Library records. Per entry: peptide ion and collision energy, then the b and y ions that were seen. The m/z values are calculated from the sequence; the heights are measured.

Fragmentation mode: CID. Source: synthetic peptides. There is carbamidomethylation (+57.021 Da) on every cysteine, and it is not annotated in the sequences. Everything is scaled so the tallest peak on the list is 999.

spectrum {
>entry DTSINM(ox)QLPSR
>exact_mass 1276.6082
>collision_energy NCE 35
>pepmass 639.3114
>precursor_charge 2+
217.082=12 = b2+
262.151=20 = y2+
300.677=1 = y5++
304.114=15 = b3+
359.204=999 = y3+
374.195=1 = y6++
417.198=26 = b4+
431.216=57 = y7++
472.288=131 = y4+
487.758=44 = y8++
531.241=441 = b5+
531.274=441 = y9++
581.798=43 = y10++
600.346=93 = y5+
678.276=29 = b6+
747.382=73 = y6+
806.335=62 = b7+
861.425=409 = y7+
919.419=476 = b8+
974.509=43 = y8+
1016.472=10 = b9+
1061.541=33 = y9+
1103.504=17 = b10+
}

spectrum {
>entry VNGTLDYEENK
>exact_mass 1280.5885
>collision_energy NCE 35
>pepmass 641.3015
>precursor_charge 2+
214.119=106 = b2+
261.156=95 = y2+
271.140=43 = b3+
372.188=127 = b4+
390.198=101 = y3+
399.169=6 = y6++
455.711=26 = y7++
485.272=82 = b5+
519.241=261 = y4+
534.746=68 = y9++
591.767=314 = y10++
600.299=162 = b6+
682.304=420 = y5+
763.362=70 = b7+
797.331=999 = y6+
892.405=83 = b8+
910.415=877 = y7+
1011.463=189 = y8+
1021.447=86 = b9+
1068.484=904 = y9+
1135.490=44 = b10+
1182.527=83 = y10+
}

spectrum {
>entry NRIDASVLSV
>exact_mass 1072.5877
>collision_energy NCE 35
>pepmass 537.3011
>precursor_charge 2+
205.118=230 = y2+
271.151=18 = b2+
285.653=1 = b5++
318.202=156 = y3+
329.169=1 = b6++
378.704=46 = b7++
384.235=19 = b3+
417.271=44 = y4+
435.246=215 = b8++
478.762=999 = b9++
480.280=21 = y9++
499.262=25 = b4+
504.303=60 = y5+
570.299=57 = b5+
575.340=13 = y6+
657.331=53 = b6+
690.367=17 = y7+
756.400=369 = b7+
803.451=14 = y8+
869.484=592 = b8+
956.516=50 = b9+
959.552=3 = y9+
}

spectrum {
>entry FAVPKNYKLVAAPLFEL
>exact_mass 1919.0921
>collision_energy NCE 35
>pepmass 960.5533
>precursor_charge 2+
318.181=21 = b3+
408.213=41 = y3+
415.234=2 = b4+
474.769=5 = b8++
521.297=8 = y4+
531.311=12 = b9++
543.329=6 = b5+
616.364=19 = b11++
618.350=723 = y5+
632.371=15 = y11++
651.882=9 = b12++
657.372=36 = b6+
689.387=256 = y6+
689.392=256 = y12++
700.408=23 = b13++
756.951=77 = b14++
760.424=100 = y7+
801.966=999 = y14++
820.435=35 = b7+
830.485=165 = b15++
851.501=135 = y15++
859.492=77 = y8+
895.006=397 = b16++
948.530=19 = b8+
972.576=18 = y9+
1061.614=76 = b9+
1100.671=45 = y10+
1160.683=253 = b10+
1231.720=229 = b11+
1263.735=45 = y11+
1302.757=789 = b12+
1377.778=65 = y12+
1399.810=2 = b13+
1505.873=10 = y13+
1512.894=14 = b14+
1602.925=106 = y14+
1659.962=8 = b15+
1701.994=1 = y15+
}